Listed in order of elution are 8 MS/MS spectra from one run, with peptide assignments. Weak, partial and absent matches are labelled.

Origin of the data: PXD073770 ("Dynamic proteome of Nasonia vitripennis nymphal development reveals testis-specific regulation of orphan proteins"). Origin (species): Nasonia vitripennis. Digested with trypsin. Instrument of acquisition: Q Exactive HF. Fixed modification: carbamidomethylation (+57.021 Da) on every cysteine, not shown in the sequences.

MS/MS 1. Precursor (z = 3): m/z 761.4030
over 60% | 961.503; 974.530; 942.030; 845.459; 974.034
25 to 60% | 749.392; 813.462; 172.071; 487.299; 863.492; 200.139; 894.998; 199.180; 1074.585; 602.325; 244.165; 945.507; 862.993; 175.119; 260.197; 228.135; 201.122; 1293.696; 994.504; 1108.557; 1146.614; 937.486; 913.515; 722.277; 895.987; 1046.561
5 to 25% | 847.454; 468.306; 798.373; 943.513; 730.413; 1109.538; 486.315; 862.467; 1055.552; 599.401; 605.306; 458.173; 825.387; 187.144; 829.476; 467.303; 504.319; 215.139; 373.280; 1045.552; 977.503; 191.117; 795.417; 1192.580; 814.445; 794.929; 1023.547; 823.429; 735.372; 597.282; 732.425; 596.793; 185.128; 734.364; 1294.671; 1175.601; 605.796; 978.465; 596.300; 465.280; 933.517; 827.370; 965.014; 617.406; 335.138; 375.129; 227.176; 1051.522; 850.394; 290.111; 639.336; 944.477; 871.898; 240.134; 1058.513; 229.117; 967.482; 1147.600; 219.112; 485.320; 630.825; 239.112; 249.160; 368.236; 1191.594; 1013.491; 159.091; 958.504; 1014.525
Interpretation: GNYGTVTM[+15.9949]RPVLNLFDLQAR picked at isotope +1
Confidence: 98%
Formula: C100H161N29O30S | Explained intensity: 38% | Order not fixed by the main ion series: G1-N2, M8-V11, L12-N13, L17-A19
Peak annotations: [(974.530, "y17^2+i"), (942.030, "y17-CH4SO^2"), (845.459, "y14^2"), (974.034, "y17^2"), (749.392, "y6"), (813.462, "y14-CH4SO^2"), (172.071, "b2"), (487.299, "y4"), (863.492, "y15-CH4SO^2+i"), (894.998, "y15^2"), (602.325, "y5"), (945.507, "y16^2"), (862.993, "y15-CH4SO^2"), (175.119, "y1"), (913.515, "y16-CH4SO^2"), (1046.561, "y18-H2O^2"), (862.467, "y7"), (1055.552, "y18^2"), (1192.580, "b11"), (794.929, "y13^2"), (596.793, "b11^2"), (978.465, "b9-H2O"), (965.014, "y17-H2O^2"), (335.138, "b3"), (375.129, "b4-NH3"), (958.504, "y8-H2O")]

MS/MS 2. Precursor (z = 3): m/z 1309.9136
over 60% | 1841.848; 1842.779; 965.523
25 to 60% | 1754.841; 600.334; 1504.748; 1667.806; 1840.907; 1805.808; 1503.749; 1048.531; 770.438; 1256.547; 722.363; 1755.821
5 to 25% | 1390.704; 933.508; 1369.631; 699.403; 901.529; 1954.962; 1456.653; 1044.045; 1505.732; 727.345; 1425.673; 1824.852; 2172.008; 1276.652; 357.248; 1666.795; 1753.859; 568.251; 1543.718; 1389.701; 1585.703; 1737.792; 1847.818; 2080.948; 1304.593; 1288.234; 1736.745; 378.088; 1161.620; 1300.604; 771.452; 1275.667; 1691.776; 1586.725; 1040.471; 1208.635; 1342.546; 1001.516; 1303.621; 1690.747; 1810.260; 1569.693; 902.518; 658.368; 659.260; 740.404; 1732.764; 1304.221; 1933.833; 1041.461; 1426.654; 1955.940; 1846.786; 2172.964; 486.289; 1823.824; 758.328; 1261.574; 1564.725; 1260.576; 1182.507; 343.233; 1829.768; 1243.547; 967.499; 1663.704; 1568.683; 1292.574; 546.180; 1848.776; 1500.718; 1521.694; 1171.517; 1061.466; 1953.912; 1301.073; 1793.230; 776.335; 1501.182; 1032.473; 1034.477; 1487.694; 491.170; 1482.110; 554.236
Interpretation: NVDQNRPSETDLSSFDQFNFCGCGWPQHM[+15.9949]LVPK picked at isotope +1
Confidence: 65%
Lower-ranked matches: NVDQNRPSETDLSSFDQFN[+0.9840]FCGCGWPQHM[+15.9949]LVPK (prob. 15%); NVDQNRPSETDLSSFDQ[+0.9840]FNFCGCGWPQHM[+15.9949]LVPK (prob. 5%); another sequence or form (prob. 15%)
Peak annotations (best match): [(965.523, "y8"), (1805.808, "b16"), (1256.547, "b11"), (722.363, "internal-PQHM[+15.9949]LV"), (1369.631, "b12"), (1456.653, "b13"), (727.345, "b6"), (1425.673, "y12"), (1543.718, "b14"), (1585.703, "y13"), (2080.948, "b18"), (378.088, "internal-CGC"), (1040.471, "b9"), (1208.635, "y10"), (1690.747, "b15"), (1569.693, "y13-NH3+i"), (740.404, "y6"), (1732.764, "y14"), (1933.833, "b17"), (1846.786, "y15"), (2172.964, "y18-CH4SO"), (343.233, "y3"), (1829.768, "y15-NH3"), (1568.683, "y13-NH3"), (1848.776, "y31-NH3^2"), (1521.694, "y13-CH4SO"), (1171.517, "b20^2"), (1061.466, "y17^2")]

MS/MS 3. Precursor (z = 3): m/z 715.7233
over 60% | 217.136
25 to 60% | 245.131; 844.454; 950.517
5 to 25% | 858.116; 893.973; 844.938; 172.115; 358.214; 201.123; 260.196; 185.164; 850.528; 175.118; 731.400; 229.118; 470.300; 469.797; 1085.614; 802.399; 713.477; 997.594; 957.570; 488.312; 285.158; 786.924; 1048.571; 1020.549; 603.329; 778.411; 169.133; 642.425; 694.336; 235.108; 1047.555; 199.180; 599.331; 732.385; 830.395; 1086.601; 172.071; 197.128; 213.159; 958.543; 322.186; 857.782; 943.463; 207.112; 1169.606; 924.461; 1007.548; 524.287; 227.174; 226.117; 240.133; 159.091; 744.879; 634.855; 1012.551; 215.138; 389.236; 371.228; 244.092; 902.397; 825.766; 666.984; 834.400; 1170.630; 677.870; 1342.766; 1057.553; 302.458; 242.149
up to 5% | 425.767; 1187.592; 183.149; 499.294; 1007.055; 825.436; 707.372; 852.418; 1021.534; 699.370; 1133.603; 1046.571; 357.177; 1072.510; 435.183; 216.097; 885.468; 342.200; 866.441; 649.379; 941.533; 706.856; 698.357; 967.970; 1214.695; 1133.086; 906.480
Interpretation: MLLVDTEEKQIIQDVELK picked at isotope +1
Confidence: 99%
Formula: C94H162N22O32S | Explained intensity: 49% | Order not fixed by the main ion series: V4-D5, T6-E7, E8-K9, L17-K18
Peak annotations: [(217.136, "a2"), (245.131, "b2"), (950.517, "y16^2"), (893.973, "y15^2"), (358.214, "b3"), (201.123, "internal-VE-CO"), (260.196, "y2"), (185.164, "internal-LV-CO"), (731.400, "y6"), (229.118, "internal-VE"), (470.300, "y4-H2O"), (1085.614, "y9"), (802.399, "b7"), (957.570, "y8"), (488.312, "y4"), (786.924, "y13^2"), (603.329, "y5"), (778.411, "y13-NH3^2"), (199.180, "internal-LL-CO"), (213.159, "internal-LV"), (1007.548, "y17^2+i"), (227.174, "internal-LL"), (389.236, "y3"), (371.228, "y3-H2O"), (244.092, "internal-QD"), (1342.766, "y11"), (242.149, "internal-QI"), (1187.592, "b10"), (1007.055, "y17^2"), (357.177, "internal-IQD"), (216.097, "internal-QD-CO"), (885.468, "y15-NH3^2"), (342.200, "internal-VEL")]

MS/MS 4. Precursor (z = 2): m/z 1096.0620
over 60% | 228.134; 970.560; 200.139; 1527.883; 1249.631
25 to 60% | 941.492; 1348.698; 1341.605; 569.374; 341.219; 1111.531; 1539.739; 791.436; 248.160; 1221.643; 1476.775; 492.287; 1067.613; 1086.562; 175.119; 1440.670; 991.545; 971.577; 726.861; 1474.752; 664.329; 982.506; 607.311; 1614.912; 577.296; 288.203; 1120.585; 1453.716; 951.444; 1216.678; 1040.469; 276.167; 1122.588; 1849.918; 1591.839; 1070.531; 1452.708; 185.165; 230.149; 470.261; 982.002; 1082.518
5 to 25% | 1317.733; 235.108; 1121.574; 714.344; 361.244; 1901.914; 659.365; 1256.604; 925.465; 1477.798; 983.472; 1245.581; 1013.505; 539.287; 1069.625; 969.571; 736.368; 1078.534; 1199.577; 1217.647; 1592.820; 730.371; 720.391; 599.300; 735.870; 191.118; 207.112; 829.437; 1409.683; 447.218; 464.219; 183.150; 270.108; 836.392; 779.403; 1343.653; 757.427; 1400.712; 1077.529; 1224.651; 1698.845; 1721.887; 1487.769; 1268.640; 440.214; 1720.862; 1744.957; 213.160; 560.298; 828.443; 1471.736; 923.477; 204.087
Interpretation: NIIEEDKVEESIALDMLTK picked at isotope +1
Confidence: 99%
Formula: C94H160N22O35S | Explained intensity: 41% | Order not fixed by the main ion series: N1-I2, S11-I12, T18-K19
Peak annotations: [(228.134, "b2"), (200.139, "a2"), (1249.631, "y11"), (941.492, "b8"), (1348.698, "y12"), (341.219, "b3"), (791.436, "y7"), (248.160, "y2"), (1476.775, "y13"), (492.287, "y4"), (1086.562, "p-H2O^2"), (991.545, "y9"), (726.861, "b13-H2O^2"), (982.506, "y17^2+i"), (607.311, "y5"), (1120.585, "y10"), (1453.716, "b13-NH3"), (1849.918, "y16"), (1591.839, "y14"), (1070.531, "b9"), (1452.708, "b13-H2O"), (230.149, "y2-H2O"), (470.261, "b4"), (982.002, "y17^2"), (361.244, "y3"), (925.465, "y16^2"), (1013.505, "b18-H2O^2"), (736.368, "b13^2+i"), (1199.577, "b10"), (720.391, "y6"), (599.300, "b5"), (735.870, "b13^2"), (1698.845, "b15"), (1720.862, "y15"), (923.477, "b8-H2O")]

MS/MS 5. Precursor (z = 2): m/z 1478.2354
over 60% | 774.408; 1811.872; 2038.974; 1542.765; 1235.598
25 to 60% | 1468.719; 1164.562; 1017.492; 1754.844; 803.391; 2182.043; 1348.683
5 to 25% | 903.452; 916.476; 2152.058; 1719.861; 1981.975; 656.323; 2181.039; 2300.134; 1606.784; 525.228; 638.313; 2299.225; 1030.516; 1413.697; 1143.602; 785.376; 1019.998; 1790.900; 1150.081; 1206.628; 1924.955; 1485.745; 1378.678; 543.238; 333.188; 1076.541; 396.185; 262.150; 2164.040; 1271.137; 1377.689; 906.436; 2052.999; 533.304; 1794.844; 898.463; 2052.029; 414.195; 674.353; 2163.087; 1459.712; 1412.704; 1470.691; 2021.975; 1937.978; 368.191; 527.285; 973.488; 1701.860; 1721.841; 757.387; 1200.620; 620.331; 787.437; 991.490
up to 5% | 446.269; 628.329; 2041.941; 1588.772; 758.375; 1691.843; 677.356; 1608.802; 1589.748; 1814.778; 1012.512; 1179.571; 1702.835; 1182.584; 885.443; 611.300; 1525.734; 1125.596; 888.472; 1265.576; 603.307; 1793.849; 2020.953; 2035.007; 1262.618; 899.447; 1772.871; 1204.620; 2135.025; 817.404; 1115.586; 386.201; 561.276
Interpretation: EAGGVELFIGGIGPDGHIAFNEPGSSLASR picked at isotope +1
Confidence: 99%
Formula: C130H200N36O43 | Explained intensity: 87% | Order not fixed by the main ion series: E1-A2, G3-V5, P14-D15, S29-R30
Peak annotations: [(774.408, "y8"), (1811.872, "y18"), (2038.974, "y21"), (1542.765, "y15"), (1235.598, "y12"), (1468.719, "p-H2O^2"), (1164.562, "y11"), (1017.492, "y10"), (1754.844, "y17"), (803.391, "b8"), (2182.043, "b22+i"), (1348.683, "y13"), (903.452, "y9"), (916.476, "b9"), (2152.058, "y22"), (1719.861, "b18"), (1981.975, "y20"), (656.323, "b7"), (2181.039, "b22"), (1606.784, "b17"), (525.228, "b6-H2O"), (638.313, "b7-H2O"), (1030.516, "b11"), (1413.697, "b15+i"), (1143.602, "b12"), (785.376, "b8-H2O"), (1019.998, "y21^2"), (1790.900, "b19"), (1150.081, "y23^2"), (1206.628, "y24^2"), (1924.955, "y19"), (1485.745, "y14"), (543.238, "b6"), (333.188, "y3"), (1076.541, "y22^2"), (396.185, "b5-H2O"), (262.150, "y2"), (2164.040, "b22-NH3"), (1271.137, "y25^2"), (1377.689, "y28^2"), (906.436, "y18^2"), (533.304, "y5"), (1794.844, "y18-NH3"), (898.463, "b9-H2O"), (2052.029, "b21"), (414.195, "b5"), (1412.704, "b15"), (2021.975, "y21-NH3"), (1937.978, "b20"), (973.488, "b10"), (1701.860, "b18-H2O"), (757.387, "y8-NH3"), (1200.620, "b13"), (620.331, "y6"), (991.490, "y20^2"), (446.269, "y4"), (628.329, "a7"), (1588.772, "b17-H2O"), (677.356, "y7"), (1012.512, "b11-H2O"), (885.443, "y9-H2O"), (1525.734, "y15-NH3"), (1125.596, "b12-H2O"), (603.307, "y6-NH3"), (1793.849, "y18-H2O"), (2035.007, "b21-NH3"), (1262.618, "y25-NH3^2"), (2135.025, "y22-NH3"), (386.201, "a5")]

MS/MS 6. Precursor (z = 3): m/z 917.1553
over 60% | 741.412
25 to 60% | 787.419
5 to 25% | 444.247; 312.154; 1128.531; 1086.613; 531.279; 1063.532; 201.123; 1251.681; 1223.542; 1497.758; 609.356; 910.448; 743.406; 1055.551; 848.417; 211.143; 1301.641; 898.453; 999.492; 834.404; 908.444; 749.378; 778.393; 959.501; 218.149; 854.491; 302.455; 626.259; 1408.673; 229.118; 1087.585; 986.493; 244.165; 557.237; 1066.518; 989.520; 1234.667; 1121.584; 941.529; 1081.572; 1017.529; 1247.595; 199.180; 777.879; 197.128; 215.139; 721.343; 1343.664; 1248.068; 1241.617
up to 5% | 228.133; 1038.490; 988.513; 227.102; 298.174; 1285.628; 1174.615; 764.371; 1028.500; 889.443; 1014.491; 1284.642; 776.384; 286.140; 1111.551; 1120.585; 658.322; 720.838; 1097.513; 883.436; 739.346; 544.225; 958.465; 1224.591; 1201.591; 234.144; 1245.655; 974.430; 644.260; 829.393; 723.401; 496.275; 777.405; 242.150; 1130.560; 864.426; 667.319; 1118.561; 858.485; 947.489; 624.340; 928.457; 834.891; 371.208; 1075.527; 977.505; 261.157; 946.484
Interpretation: GIDPLLNASLSGLPVDMNSIPLSPEAK picked at isotope +1
Confidence: 98%
Formula: C121H202N30O40S | Explained intensity: 39% | Order not fixed by the main ion series: G1-D3, P4-L5, A8-S11, G12-L13, P14-V15, D16-N18, P21-L22, P24-E25, A26-K27
Peak annotations: [(741.412, "y7"), (444.247, "y4"), (312.154, "internal-PVD"), (531.279, "y5"), (201.123, "y2-NH3"), (1251.681, "b13"), (1497.758, "y14"), (609.356, "b6"), (1301.641, "y12"), (749.378, "y14^2"), (218.149, "y2"), (854.491, "y8"), (557.237, "internal-PVDMN"), (1234.667, "b13-NH3"), (1121.584, "b12-NH3"), (941.529, "y9"), (1081.572, "b11"), (298.174, "internal-SIP"), (1174.615, "y23-H2O^2"), (286.140, "b3"), (1120.585, "b12-H2O"), (723.401, "b7"), (496.275, "b5"), (777.405, "b8-NH3"), (1118.561, "y22-NH3^2"), (371.208, "y7^2")]

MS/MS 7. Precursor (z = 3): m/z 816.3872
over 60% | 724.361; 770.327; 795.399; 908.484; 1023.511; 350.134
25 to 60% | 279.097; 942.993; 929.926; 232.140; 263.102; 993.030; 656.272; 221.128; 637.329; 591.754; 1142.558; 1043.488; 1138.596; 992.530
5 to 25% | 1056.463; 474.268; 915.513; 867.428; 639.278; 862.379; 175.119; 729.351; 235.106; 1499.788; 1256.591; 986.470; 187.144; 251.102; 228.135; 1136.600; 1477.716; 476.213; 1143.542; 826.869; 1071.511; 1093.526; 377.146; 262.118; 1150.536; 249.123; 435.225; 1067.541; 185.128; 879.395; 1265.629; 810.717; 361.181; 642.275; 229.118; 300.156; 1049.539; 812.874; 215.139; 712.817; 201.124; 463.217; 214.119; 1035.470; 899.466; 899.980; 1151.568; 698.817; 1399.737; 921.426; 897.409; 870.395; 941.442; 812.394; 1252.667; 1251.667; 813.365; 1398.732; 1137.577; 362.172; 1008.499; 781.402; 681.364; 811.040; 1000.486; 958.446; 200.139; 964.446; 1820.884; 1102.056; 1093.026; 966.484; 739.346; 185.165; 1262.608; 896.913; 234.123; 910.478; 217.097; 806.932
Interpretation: FDVNITELPDEIDLASYIEGR with a potassium ion in place of a proton (+37.956 Da); the site is not settled
Confidence: 90%
Peak annotations: [(724.361, "y6"), (795.399, "y7"), (908.484, "y8"), (1023.511, "y9"), (929.926, "y16^2"), (232.140, "y2"), (263.102, "b2"), (637.329, "y5"), (1043.488, "y18^2"), (474.268, "y4"), (175.119, "y1"), (235.106, "a2"), (986.470, "y17^2"), (1136.600, "y10"), (1477.716, "y13"), (476.213, "b4"), (1093.526, "y19^2+i"), (1150.536, "y20^2"), (435.225, "internal-LASY"), (879.395, "y15^2"), (1265.629, "y11"), (361.181, "y3"), (300.156, "internal-DLA"), (463.217, "internal-YIEG"), (870.395, "y15-H2O^2"), (362.172, "b3"), (1093.026, "y19^2")]

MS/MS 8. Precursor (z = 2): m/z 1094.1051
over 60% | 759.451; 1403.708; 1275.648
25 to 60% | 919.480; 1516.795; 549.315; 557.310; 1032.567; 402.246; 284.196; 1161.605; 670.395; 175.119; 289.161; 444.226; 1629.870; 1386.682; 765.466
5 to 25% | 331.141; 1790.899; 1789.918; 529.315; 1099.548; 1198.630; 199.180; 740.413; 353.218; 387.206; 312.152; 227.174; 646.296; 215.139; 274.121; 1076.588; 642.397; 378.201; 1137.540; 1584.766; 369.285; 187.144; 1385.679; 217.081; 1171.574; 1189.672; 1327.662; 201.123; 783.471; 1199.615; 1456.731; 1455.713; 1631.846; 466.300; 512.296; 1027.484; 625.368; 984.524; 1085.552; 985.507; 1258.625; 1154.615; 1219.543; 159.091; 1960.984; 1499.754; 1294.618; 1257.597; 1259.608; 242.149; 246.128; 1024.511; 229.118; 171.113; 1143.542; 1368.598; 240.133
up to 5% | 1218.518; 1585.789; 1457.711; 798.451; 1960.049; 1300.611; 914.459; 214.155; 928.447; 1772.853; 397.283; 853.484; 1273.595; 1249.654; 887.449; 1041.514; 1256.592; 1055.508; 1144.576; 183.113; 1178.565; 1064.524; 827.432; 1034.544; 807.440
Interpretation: LIGLCLLQNELCPIFLNR picked at isotope +1
Confidence: 99%
Formula: C98H164N26O26S2 | Explained intensity: 64% | Order not fixed by the main ion series: P13-I14
Peak annotations: [(759.451, "y6"), (1403.708, "y11"), (1275.648, "y10"), (919.480, "y7"), (1516.795, "y12"), (549.315, "y4"), (557.310, "b5"), (1032.567, "y8"), (402.246, "y3"), (284.196, "b3"), (1161.605, "y9"), (670.395, "b6"), (175.119, "y1"), (289.161, "y2"), (444.226, "internal-IGLC"), (1629.870, "y13"), (1386.682, "y11-NH3"), (765.466, "b7-H2O"), (331.141, "internal-GLC"), (1789.918, "y14"), (529.315, "a5"), (199.180, "a2"), (387.206, "internal-LCL"), (227.174, "b2"), (274.121, "internal-LC"), (642.397, "a6"), (369.285, "a4"), (783.471, "b7"), (1258.625, "y10-NH3"), (1154.615, "b10"), (1499.754, "y12-NH3"), (242.149, "internal-LQ"), (246.128, "internal-LC-CO"), (171.113, "internal-IG"), (214.155, "internal-LQ-CO"), (397.283, "b4"), (1144.576, "y9-NH3")]